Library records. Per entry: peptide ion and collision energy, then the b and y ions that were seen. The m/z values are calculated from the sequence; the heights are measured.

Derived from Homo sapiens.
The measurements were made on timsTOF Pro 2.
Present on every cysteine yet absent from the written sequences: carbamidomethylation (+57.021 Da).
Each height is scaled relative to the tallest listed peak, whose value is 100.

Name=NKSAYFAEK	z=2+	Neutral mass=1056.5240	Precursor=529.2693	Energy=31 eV
243.145  12 (b2)
494.261  88 (y4)
564.278  96 (b5)
657.324  90 (y5)
728.361  86 (y6)
782.383  83 (b7)
815.393  86 (y7)
943.488  100 (y8)
//

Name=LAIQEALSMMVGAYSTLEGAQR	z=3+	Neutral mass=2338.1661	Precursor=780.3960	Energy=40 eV
426.271  88 (b4)
431.225  78 (y8(2+))
431.236  100 (y4)
560.279  76 (y5)
673.363  21 (y6)
739.435  69 (b7)
774.410  81 (y7)
826.467  63 (b8)
857.419  61 (y16(2+))
861.442  37 (y8)
957.507  42 (b9)
1024.506  50 (y9)
1088.548  51 (b10)
1187.616  71 (b11)
//

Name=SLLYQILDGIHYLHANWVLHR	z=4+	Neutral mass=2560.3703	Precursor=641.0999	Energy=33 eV
314.207  80 (b3)
425.262  7 (y3)
477.271  22 (b4)
516.778  94 (y8(2+))
524.330  60 (y4)
573.320  42 (y9(2+))
654.852  89 (y10(2+))
710.410  46 (y5)
723.381  82 (y11(2+))
808.434  73 (y13(2+))
824.453  56 (y6)
831.497  19 (b7)
865.947  64 (y14(2+))
895.490  66 (y7)
922.489  100 (y15(2+))
979.031  68 (y16(2+))
1032.549  61 (y8)
1043.061  67 (y17(2+))
1124.592  92 (y18(2+))
1125.607  53 (b19(2+))
1145.633  15 (y9)
//

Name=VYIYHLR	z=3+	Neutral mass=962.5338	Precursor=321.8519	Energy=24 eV
213.135  34 (y3(2+))
288.203  22 (y2)
294.666  42 (y4(2+))
351.208  46 (y5(2+))
425.262  96 (y3)
432.740  16 (y6(2+))
588.325  100 (y4)
701.409  39 (y5)
//

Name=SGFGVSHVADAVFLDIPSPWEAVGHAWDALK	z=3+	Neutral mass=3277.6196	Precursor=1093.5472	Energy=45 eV
446.261  65 (y4)
448.219  24 (b5)
449.233  92 (y8(2+))
535.251  50 (b6)
564.278  69 (b12(2+))
598.807  91 (y11(2+))
632.340  17 (y5)
637.812  16 (b13(2+))
740.373  68 (y13(2+))
751.867  100 (b15(2+))
771.378  66 (b8)
808.409  64 (b16(2+))
832.415  98 (y15(2+))
842.416  47 (b9)
888.957  58 (y16(2+))
897.458  55 (y8)
900.452  69 (b18(2+))
957.442  49 (b10)
996.526  94 (y9)
1003.013  49 (y18(2+))
1067.563  34 (y10)
1106.539  34 (b21(2+))
1127.548  44 (b12)
1161.599  72 (y21(2+))
1191.592  46 (b23(2+))
1196.606  31 (y11)
1220.103  47 (b24(2+))
1254.632  44 (y23(2+))
1304.166  84 (y24(2+))
1372.695  15 (y25(2+))
1474.704  43 (b28(2+))
1502.727  76 (b15)
1615.812  8 (b16)
1663.823  32 (y15)
//

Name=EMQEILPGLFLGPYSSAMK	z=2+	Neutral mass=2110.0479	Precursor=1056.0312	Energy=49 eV
389.149  100 (b3)
518.192  61 (b4)
631.276  87 (b5)
744.360  26 (b6)
840.392  96 (y8)
953.476  85 (y9)
1011.518  29 (b9)
1271.670  28 (b11)
1367.703  48 (y13)
//

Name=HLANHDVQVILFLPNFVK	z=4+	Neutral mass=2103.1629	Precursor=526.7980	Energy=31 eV
458.225  74 (b8(2+))
507.759  100 (b9(2+))
564.301  64 (b10(2+))
604.345  46 (y5)
915.443  56 (b8)
977.582  36 (y8)
//

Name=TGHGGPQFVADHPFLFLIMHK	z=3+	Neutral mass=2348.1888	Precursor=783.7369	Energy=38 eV
415.212  26 (y3)
573.331  38 (y9(2+))
651.305  10 (b13(2+))
857.961  100 (y14(2+))
1027.538  69 (y18(2+))
1033.520  40 (b19(2+))
1145.654  39 (y9)
//

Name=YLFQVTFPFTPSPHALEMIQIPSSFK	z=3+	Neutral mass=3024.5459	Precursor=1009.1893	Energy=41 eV
424.223  56 (b3)
552.282  52 (b4)
565.298  100 (y5)
590.308  38 (y10(2+))
651.350  47 (b5)
678.382  34 (y6)
752.398  16 (b6)
806.441  31 (y7)
891.466  63 (y16(2+))
899.466  35 (b7)
919.525  46 (y8)
996.519  53 (b8)
1015.524  58 (y18(2+))
1050.565  25 (y9)
1064.051  27 (y19(2+))
1110.564  77 (b19(2+))
1179.608  58 (y10)
1188.109  38 (y21(2+))
1237.643  77 (y22(2+))
1244.635  17 (b10)
1301.672  44 (y23(2+))
1375.207  33 (y24(2+))
//

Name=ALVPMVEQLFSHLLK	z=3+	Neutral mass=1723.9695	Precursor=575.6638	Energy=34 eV
373.281  50 (y3)
510.340  50 (y4)
512.290  14 (b5)
597.372  56 (y5)
672.871  75 (y11(2+))
721.397  44 (y12(2+))
744.440  33 (y6)
827.473  100 (y14(2+))
857.524  48 (y7)
1114.625  39 (y9)
1213.694  46 (y10)
1441.787  29 (y12)
//

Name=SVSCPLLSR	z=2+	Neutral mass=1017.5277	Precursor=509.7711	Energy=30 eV
274.140  5 (b3)
375.235  39 (y3)
434.170  5 (b4)
488.319  54 (y4)
531.223  38 (b5)
585.372  100 (y5)
745.403  14 (y6)
832.435  91 (y7)
//